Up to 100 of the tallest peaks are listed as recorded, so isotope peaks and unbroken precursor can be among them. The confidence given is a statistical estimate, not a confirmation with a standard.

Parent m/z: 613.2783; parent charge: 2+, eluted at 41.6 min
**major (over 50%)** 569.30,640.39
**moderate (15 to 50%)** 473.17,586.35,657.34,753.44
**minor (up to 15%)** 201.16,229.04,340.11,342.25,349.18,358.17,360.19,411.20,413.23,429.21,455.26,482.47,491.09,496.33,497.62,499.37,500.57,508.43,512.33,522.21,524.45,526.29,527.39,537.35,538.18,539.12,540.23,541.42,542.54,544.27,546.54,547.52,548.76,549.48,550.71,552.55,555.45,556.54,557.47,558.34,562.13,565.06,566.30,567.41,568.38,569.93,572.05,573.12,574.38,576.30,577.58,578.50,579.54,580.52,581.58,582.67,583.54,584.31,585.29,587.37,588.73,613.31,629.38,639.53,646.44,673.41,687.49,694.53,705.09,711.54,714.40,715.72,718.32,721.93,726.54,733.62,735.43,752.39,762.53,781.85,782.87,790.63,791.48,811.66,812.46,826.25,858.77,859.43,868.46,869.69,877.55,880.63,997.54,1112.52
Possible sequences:
1. LDEDLAGYC(pam)R [fair]
Observed mass: 1224.542 Da
Ion assignments: 201.16 (a2), 340.11 (b3-H2O), 349.18 (y2), 358.17 (b3), 455.26 (b4-H2O), 473.17 (b4), 512.33 (y3), 568.38 (b5-H2O), 569.30 (y4), 586.35 (b5), 587.37 (b5+i), 640.39 (y5), 657.34 (b6), 714.40 (b7), 753.44 (y6), 859.43 (b8-H2O), 868.46 (y7), 877.55 (b8), 997.54 (y8), 1112.52 (y9)

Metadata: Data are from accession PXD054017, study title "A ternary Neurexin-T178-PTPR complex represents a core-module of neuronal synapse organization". Species listed for the study: Mus musculus and Rattus norvegicus. The sample: material: brain membrane fraction; treatment: affinity purification with anti-TAFA2; method: Orbitrap Elite, CID top10. The protease used was trypsin. How were the ions fragmented? By CID. The fragment scans are low resolution (about ±0.5 m/z).